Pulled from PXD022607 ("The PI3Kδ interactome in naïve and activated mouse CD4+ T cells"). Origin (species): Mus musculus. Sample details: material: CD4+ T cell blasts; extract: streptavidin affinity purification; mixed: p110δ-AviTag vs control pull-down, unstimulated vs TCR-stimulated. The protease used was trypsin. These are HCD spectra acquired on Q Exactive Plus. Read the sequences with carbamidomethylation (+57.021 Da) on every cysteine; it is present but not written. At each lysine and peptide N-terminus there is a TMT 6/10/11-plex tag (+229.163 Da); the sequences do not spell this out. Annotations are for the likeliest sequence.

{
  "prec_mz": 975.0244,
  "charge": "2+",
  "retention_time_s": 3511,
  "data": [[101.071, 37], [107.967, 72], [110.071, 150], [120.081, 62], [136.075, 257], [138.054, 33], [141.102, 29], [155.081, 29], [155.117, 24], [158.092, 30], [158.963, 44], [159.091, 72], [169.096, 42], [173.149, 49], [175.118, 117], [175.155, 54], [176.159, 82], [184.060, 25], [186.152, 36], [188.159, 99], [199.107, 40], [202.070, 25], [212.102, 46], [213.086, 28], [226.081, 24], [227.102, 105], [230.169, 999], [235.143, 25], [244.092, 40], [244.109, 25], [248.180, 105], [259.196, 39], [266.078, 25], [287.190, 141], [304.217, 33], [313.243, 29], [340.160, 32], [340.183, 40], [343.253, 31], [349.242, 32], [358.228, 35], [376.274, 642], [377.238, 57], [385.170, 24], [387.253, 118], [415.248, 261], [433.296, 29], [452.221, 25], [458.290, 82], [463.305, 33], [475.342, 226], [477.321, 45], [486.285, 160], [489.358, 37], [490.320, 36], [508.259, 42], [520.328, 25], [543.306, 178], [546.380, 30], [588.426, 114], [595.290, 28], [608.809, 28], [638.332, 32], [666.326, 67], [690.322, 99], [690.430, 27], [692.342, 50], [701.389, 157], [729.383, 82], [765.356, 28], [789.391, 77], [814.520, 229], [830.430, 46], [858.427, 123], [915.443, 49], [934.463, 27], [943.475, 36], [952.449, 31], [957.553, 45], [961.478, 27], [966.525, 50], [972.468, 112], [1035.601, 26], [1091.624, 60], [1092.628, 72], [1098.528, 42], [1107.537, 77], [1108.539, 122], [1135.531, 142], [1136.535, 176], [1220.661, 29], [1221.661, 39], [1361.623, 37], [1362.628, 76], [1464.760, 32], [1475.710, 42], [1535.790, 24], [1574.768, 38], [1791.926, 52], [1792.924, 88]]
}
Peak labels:
| m/z | ion |
|---|---|
| 376.27 | y1 +K |
| 475.34 | y2 +V |
| 588.43 | y3 +I |
| 814.52 | y5 +PE |
| 1091.62 | y8 +GGY |
| 1220.66 | y9 +E |
| 287.19 | b1 +G |
| 415.25 | b2 +Q |
| 486.29 | b3 +A |
| 543.31 | b4 +G |
| 729.38 | b5 +W |
| 858.43 | b6 +E |
| 915.44 | b7 +G |
| 972.47 | b8 +G |
| 1135.53 | b9 +Y |
| 1361.62 | b11 +PE |
| 259.20 | a1 |
| 387.25 | a2 |
| 458.29 | a3 |
| 701.39 | a5 |
| 830.43 | a6 |
| 1107.54 | a9 |
| 226.08 | internal EGG-H2O |
| 244.09 | internal EGG |
| 340.18 | internal PEI |
| 101.07 | immonium Q |
| 136.08 | immonium Y |
| 159.09 | immonium W |
| 230.17 | intact tag |
| 1092.63 | y8 13C |
| 1136.54 | b9 13C |
| 1221.66 | y9 13C |
Potential peptides:
* GQAGWEGGYPEIVK [high, 99%]
Calculated mass: 1948.0460 Da
Mass error: -6.0 ppm
Explained intensity: 61%
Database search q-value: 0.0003
Source protein: RNA cytosine C(5)-methyltransferase NSUN2 (Nsun2, Q1HFZ0)
Measured neutral mass: 1948.034 Da
Order not shown by the fragments: P10-E11